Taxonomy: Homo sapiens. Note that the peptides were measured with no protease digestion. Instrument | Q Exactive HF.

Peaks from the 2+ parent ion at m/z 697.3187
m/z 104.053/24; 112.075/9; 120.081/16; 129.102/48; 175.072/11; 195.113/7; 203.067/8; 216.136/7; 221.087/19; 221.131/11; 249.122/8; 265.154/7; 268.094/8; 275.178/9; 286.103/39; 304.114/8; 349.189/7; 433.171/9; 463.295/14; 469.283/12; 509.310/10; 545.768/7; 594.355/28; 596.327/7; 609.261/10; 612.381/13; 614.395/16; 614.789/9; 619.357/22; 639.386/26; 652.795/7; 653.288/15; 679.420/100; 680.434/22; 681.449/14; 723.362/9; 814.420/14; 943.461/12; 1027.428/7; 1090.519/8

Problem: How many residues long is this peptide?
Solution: A total of 12 residues.

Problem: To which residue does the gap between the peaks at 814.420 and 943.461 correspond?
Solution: Observed 129.041, residue mass 129.043, matched to glutamate (E).

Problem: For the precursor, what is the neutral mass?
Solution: 1392.623 Da, where the mass equals 2 times (m/z − 1.00728).

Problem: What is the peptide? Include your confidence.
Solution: DSTFESKSYKMA
Estimated probability: 99%
Not ruled out: none

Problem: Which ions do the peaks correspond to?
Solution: 349.189 (y3 +KMA), 814.420 (y7), 943.461 (y8 +E), 1090.519 (y9 +F), 545.768 (y9++), 203.067 (b2 +DS), 304.114 (b3 +T), 652.795 (b11++), 286.103 (b3-H2O), 433.171 (b4-H2O), 1027.428 (b9-H2O), 175.072 (a2), 104.053 (imm(M)), 120.081 (imm(F))